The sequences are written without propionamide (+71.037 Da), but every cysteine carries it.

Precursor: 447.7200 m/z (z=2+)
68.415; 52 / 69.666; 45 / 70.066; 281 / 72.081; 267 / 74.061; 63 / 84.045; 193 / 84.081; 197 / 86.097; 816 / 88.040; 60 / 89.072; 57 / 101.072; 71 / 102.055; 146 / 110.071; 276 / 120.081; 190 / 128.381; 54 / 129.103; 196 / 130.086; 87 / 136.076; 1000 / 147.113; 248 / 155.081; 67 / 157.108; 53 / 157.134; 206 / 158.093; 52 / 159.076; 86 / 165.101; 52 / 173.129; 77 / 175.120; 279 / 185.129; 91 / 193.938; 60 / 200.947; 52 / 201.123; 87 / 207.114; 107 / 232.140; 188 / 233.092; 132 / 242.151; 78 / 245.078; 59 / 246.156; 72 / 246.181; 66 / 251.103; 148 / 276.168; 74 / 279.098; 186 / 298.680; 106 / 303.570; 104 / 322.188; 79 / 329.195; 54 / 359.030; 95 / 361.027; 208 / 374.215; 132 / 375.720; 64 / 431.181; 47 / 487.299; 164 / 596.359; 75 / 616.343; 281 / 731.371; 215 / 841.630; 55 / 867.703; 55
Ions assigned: 175.120 is y1; 246.156 is y2; 374.215 is y3; 487.299 is y4; 616.343 is y5; 731.371 is y6; 279.098 is b2; 157.108 is y1-H2O; 158.093 is y1-NH3; 251.103 is a2; 242.151 is internal LQ; 245.078 is internal DE; 84.045 is immonium E-H2O; 86.097 is immonium L/I; 88.040 is immonium D; 101.072 is immonium Q; 102.055 is immonium E; 136.076 is immonium Y
Matches:
#1 YDELQAR - very high, 99%
Modifications: none | Elemental formula: C38H59N11O14 | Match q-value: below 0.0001 | Protein's organism: Bos taurus | Neutral mass: 893.425 Da

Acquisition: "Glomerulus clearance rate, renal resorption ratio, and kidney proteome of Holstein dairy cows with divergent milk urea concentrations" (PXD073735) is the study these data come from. Taxon: Bos taurus. Experimental condition: strain: German Holstein; material: kidney cortex and medulla; medium: total mixed ration, 15% crude protein. The sample was digested using trypsin. Run on Q Exactive HF.